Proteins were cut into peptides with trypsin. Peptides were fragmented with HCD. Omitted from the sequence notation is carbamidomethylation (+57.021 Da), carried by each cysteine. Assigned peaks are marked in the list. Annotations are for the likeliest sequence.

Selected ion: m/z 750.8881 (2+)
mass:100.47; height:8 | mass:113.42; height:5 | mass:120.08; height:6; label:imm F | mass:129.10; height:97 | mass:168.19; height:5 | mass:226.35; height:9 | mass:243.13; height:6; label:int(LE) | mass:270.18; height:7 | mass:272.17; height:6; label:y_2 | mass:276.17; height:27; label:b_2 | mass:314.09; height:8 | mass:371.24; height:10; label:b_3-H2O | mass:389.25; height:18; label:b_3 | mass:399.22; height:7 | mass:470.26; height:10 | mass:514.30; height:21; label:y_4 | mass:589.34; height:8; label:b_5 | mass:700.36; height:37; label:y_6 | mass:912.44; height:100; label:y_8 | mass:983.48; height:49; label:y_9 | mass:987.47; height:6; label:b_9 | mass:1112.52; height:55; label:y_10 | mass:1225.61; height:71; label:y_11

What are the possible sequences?
1. FKLEAPDADELPR | 99%

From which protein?
Aconitate hydratase, mitochondrial (Aco2, Q99KI0), residues 522 to 534.

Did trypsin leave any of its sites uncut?
1 left uncut: after K2.

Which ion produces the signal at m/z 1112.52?
The peak at m/z 1112.52 comes from y_10, that is, the last 10 residues (EAPDADELPR), charge 1+.